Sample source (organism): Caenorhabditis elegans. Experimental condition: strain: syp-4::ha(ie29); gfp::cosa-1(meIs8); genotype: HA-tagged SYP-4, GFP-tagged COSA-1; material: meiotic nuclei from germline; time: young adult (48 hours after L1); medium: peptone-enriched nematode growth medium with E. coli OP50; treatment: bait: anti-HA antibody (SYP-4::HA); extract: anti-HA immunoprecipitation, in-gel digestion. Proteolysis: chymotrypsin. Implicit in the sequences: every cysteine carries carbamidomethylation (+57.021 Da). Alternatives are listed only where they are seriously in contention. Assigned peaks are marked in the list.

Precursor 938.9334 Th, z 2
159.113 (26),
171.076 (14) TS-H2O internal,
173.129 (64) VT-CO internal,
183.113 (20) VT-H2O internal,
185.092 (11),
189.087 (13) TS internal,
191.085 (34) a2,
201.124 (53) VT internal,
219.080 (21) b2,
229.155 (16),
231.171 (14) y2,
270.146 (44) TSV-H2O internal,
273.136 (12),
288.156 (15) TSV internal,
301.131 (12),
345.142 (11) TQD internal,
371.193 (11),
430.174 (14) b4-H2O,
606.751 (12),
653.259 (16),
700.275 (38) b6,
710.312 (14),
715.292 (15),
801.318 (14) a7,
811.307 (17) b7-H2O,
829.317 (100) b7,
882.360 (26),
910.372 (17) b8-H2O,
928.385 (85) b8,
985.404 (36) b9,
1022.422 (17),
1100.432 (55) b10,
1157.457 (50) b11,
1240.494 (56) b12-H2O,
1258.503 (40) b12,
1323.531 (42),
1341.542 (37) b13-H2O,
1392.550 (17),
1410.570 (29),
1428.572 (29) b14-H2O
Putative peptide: SMTQDHEVGDGTTSVTVL (confidence 0.99)
Modifications: none | Calculated mass: 1875.8520 Da | Precursor mass error: +0.1 ppm | Intensity explained: 76% | Bonds covered: 9 of 17 | Cleavage: one end was not made by the enzyme